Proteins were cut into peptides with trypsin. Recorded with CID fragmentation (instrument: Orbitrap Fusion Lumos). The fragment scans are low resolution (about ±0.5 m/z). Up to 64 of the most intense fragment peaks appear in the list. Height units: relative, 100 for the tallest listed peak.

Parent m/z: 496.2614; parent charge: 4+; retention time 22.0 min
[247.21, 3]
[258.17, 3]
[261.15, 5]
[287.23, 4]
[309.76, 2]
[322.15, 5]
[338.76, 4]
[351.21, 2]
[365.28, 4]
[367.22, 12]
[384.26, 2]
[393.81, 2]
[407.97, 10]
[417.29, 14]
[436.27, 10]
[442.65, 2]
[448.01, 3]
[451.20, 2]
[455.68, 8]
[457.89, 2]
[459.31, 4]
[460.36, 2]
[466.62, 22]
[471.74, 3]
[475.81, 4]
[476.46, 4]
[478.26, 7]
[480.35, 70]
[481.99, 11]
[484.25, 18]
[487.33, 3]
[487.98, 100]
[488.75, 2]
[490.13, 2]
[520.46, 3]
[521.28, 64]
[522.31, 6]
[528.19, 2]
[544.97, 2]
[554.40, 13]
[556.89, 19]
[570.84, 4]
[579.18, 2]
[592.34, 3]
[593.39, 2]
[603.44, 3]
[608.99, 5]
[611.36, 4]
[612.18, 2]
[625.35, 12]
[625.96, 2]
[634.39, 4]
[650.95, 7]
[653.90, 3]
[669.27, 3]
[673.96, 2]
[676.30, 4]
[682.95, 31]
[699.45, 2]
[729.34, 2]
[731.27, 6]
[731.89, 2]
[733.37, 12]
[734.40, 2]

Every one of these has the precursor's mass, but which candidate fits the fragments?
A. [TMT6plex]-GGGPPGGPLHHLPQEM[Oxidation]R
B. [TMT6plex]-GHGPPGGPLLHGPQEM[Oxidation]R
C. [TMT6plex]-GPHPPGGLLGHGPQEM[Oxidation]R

Candidate C. b and y ions matched in the spectrum: 12 for A, 17 for B and 27 for C.

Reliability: secure
Ions assigned: 322.15: y2; 579.18: y4; 676.30: y5; 733.37: y6; 682.95: y13(2+); 487.98: y14(3+); 287.23: b1; 384.26: b2; 521.28: b3; 556.89: b10(2+); 554.40: b15(3+); 367.22: y6(2+) or b2-NH3; 417.29: b11(3+) or y12-H2O(3+); 625.35: b11(2+) or y12-H2O(2+); 522.31: b3 iso1; 734.40: y6 iso1